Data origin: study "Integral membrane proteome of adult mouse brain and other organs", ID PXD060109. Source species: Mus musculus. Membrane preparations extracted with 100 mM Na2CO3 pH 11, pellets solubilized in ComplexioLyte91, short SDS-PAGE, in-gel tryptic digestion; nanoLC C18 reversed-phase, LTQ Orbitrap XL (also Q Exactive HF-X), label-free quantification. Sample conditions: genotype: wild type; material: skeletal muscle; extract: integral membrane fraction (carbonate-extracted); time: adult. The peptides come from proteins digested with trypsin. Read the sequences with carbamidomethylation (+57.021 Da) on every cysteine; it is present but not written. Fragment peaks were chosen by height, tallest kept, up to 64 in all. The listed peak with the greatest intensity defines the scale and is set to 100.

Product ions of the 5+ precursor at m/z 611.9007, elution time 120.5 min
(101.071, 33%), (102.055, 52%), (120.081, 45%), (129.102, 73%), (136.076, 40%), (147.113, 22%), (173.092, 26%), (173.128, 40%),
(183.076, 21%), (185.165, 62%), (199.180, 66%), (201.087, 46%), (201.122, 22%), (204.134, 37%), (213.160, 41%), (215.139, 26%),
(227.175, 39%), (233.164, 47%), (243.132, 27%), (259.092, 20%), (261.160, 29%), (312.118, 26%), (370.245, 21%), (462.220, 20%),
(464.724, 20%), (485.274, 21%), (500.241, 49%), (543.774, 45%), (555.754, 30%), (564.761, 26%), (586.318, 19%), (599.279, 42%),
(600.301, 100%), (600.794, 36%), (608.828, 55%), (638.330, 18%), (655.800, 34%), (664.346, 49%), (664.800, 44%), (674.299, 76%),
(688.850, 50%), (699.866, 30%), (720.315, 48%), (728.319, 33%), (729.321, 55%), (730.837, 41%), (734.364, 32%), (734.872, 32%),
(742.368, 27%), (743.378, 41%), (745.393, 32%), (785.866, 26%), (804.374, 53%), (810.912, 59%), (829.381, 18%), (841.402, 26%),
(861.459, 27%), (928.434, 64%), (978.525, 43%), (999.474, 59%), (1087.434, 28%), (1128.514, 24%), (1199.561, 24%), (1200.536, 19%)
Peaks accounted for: 147.113 [y1 +K] | 204.134 [y2 +G] | 462.220 [y4 +EE] | 599.279 [y5 +H] | 728.319 [y6 +E] | 841.402 [y7 +L] | 928.434 [y8 +S] | 464.724 [y8^2+] | 999.474 [y9 +A] | 500.241 [y9^2+] | 1128.514 [y10 +E] | 564.761 [y10^2+] | 1199.561 [y11 +A] | 664.800 [y12^2+ +E] | 729.321 [y13^2+ +E] | 785.866 [y14^2+ +L] | 829.381 [y15^2+ +S] | 370.245 [b3 +KQI] | 485.274 [b4 +D] | 742.368 [b6 +QE] | 543.774 [b9^2+ +KSE] | 664.346 [b11^2+ +LQ] | 699.866 [b12^2+ +A] | 743.378 [b13^2+ +S] | 129.102 [y1-H2O] | 555.754 [y10-H2O^2+] | 655.800 [y12-H2O^2+] | 720.315 [y13-H2O^2+] | 120.081 [b2-H2O^2+] | 734.872 [b13-NH3^2+] | 173.092 [internal EA-CO] | 173.128 [internal SL-CO] | 183.076 [internal EA-H2O] | 201.087 [internal EA] | 201.122 [internal SL] | 215.139 [internal EL-CO] | 243.132 [internal EL] | 259.092 [internal EE] | 101.071 [imm(Q)] | 102.055 [imm(E)]
Candidates, best first:
  KQIDQEKSELQASLEEAEASLEHEEGK (99%)
Molecular formula: C127H207N35O52; Mass error: +1.4 ppm; Share of listed intensity explained: 57%; Cleavages seen: 19 of 26; Species: Mus musculus; Observed mass: 3054.467 Da; Order taken from the database: K1-I3, Q5-E6, K7-E9, L10-Q11